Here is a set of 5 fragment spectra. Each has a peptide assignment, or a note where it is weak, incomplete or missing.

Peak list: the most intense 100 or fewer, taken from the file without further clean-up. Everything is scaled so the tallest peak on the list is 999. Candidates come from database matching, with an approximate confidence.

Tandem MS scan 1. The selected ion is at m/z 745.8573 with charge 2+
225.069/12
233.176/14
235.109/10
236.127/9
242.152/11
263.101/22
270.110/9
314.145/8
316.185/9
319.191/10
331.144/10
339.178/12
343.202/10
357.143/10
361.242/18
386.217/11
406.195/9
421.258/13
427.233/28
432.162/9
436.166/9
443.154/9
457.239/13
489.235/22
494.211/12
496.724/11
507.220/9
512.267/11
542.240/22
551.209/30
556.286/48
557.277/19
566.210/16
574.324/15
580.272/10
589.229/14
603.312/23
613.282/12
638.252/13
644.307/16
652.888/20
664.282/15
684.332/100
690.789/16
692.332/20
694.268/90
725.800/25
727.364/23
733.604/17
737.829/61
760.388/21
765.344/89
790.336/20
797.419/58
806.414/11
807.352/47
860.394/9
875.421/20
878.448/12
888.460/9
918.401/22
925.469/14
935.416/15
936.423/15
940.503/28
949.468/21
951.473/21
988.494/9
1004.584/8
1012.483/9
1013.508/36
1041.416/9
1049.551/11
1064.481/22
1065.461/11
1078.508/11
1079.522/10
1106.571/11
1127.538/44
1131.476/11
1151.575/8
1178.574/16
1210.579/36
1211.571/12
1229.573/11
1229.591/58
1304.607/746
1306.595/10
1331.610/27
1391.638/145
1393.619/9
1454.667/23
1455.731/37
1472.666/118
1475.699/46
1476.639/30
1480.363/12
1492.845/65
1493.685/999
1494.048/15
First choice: VSPEEAIK[hydroxyisobutyryl]C[Carbamidomethyl]EDK, probable
Modifications: hydroxyisobutyrylation on K8 and carbamidomethylation on C9; Molecular formula: C62H103N15O25S; Cleavages seen: 8 of 11; Order taken from the database: P3-E4, C9-E10, D11-K12
Identified fragments: 1304.607: y10 | 1391.638: y11 | 765.344: y5 | 551.209: y4 | 940.503: b8 | 542.240: b5 | 949.468: y7 | 613.282: b6 | 1078.508: y8 | 1229.573: b10

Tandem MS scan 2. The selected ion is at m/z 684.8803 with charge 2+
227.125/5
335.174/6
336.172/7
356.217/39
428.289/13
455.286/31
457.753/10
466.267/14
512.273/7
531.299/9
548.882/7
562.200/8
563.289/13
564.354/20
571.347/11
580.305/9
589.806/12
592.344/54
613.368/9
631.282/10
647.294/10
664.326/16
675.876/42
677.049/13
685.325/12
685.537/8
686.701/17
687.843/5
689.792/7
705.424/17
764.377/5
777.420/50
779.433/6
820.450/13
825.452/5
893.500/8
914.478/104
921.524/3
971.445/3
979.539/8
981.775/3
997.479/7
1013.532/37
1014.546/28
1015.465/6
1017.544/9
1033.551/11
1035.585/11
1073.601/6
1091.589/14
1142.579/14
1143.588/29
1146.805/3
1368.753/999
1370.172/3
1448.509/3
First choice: ILEVHIDK[hydroxyisobutyryl]GMK, probable
Modifications: hydroxyisobutyrylation on K8; Molecular formula: C61H105N15O18S; Cleavages seen: 8 of 10; Order taken from the database: M10-K11
Identified fragments: 1368.753: parent | 914.478: y7 | 592.344: b5 | 777.420: y6 | 675.876: parent-H2O 2+ | 356.217: b3 | 1013.532: y8 | 455.286: b4 | 705.424: b6 | 664.326: y5 | 1091.589: b9 | 1142.579: y9 | 563.289: y9-NH3 2+ | 820.450: b7 | 647.294: y5-NH3 | 1017.544: b8-NH3 | 580.305: int. HIDK[hydroxyisobutyryl] | 1073.601: b9-H2O | 335.174: y3

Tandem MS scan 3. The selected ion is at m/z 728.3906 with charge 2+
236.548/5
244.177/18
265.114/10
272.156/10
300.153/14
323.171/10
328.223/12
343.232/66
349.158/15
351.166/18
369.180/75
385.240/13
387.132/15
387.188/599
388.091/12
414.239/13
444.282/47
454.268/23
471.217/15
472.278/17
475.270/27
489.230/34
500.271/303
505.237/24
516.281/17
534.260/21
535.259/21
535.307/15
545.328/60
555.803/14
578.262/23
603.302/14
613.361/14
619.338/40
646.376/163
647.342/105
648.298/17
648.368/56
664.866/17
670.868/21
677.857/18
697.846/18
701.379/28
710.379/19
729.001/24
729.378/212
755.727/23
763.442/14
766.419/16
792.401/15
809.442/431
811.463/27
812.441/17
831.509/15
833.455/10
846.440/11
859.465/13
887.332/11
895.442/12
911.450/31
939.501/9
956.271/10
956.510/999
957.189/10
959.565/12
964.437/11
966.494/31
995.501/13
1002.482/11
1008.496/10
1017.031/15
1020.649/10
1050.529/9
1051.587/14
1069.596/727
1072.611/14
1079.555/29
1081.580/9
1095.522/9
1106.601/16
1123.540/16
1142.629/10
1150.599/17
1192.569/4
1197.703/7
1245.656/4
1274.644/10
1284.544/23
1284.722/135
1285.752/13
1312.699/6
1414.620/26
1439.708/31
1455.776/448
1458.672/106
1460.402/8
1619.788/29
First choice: DGK[hydroxyisobutyryl]IFYTTTPVK, probable
Modifications: hydroxyisobutyrylation on K3; Molecular formula: C68H106N14O21; Cleavages seen: 8 of 11; Order taken from the database: G2-K3, P10-K12
Identified fragments: 956.510: y8 | 1069.596: y9 | 387.188: b3 | 1455.776: parent | 809.442: y7 | 500.271: b4 | 646.376: y6 | 647.342: b5 | 369.180: b3-H2O | 343.232: y3 | 545.328: y5 | 444.282: y4 | 911.450: b7 | 670.868: y11 2+ | 472.278: a4 | 535.307: y9 2+ | 792.401: b6-H2O | 300.153: int. TTP | 1051.587: y9-H2O | 328.223: int. K[hydroxyisobutyryl]I | 1095.522: b9-H2O

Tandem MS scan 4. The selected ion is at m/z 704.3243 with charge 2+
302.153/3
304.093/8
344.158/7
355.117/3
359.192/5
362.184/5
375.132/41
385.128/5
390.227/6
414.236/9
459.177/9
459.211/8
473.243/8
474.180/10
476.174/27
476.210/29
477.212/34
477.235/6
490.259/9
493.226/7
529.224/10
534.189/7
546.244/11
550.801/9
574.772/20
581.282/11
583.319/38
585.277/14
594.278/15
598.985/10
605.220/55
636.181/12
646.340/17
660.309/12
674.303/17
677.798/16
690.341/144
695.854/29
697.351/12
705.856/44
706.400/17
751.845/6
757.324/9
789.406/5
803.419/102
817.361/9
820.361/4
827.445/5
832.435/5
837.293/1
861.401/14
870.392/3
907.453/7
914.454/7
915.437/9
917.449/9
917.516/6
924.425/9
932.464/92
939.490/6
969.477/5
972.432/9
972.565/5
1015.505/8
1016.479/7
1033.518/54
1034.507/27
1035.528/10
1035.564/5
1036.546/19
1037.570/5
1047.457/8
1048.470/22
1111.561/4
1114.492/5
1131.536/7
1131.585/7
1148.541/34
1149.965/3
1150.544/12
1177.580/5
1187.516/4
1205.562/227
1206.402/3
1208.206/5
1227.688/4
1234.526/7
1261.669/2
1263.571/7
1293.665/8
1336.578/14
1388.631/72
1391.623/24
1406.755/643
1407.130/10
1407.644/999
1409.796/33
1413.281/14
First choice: AMGDTEIK[hydroxyisobutyryl]DGER, probable
Modifications: hydroxyisobutyrylation on K8; Molecular formula: C56H94N16O24S; Cleavages seen: 8 of 11; Order taken from the database: A1-M2, G10-R12
Identified fragments: 1407.644: parent | 1205.562: y10 | 690.341: y5 | 803.419: y6 | 932.464: y7 | 605.220: b6 | 1033.518: y8 | 375.132: b4 | 1148.541: y9 | 476.210: y4 | 476.174: b5 | 574.772: y9 2+ | 594.278: y10-H2O 2+ | 459.177: y4-NH3 | 915.437: y7-NH3 | 1047.457: b9 | 459.211: int. DTEI | 1015.505: y8-H2O | 304.093: int. MGD | 914.454: y7-H2O | 344.158: y3-NH3 | 1016.479: y8-NH3

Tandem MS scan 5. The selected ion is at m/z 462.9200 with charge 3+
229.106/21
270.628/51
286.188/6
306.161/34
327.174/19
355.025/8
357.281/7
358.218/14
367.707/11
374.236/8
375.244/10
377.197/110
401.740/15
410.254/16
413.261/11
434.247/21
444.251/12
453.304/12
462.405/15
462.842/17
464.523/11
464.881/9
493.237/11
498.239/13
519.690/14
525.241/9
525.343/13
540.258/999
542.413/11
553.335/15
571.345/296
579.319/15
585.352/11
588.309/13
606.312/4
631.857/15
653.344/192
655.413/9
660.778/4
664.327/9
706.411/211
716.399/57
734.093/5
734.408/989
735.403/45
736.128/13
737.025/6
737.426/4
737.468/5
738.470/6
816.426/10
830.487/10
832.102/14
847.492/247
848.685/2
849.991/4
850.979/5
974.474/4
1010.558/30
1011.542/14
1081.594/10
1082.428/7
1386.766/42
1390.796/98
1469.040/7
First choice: KIDK[hydroxyisobutyryl]YLYAMR, favoured; else K[hydroxyisobutyryl]IDKYLYAMR, outside chance
Identified fragments (top candidate): 540.258: y4 | 734.408: b5 | 571.345: b4 | 847.492: b6 | 706.411: a5 | 653.344: y5 | 377.197: y3 | 716.399: b5-H2O | 306.161: y2 | 1010.558: b7 | 327.174: y5 2+ | 553.335: b4-H2O | 367.707: b5 2+ | 1081.594: b8 | 606.312: int. IDK[hydroxyisobutyryl]Y

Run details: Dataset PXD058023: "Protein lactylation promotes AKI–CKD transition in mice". The sample is from Mus musculus. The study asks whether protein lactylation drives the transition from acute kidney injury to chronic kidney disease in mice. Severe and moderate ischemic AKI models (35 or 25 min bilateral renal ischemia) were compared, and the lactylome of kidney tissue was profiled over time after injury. Protease: trypsin. The instrument used was timsTOF Pro. Multiply charged fragments may be listed at their singly charged m/z, since the data were charge-deconvoluted.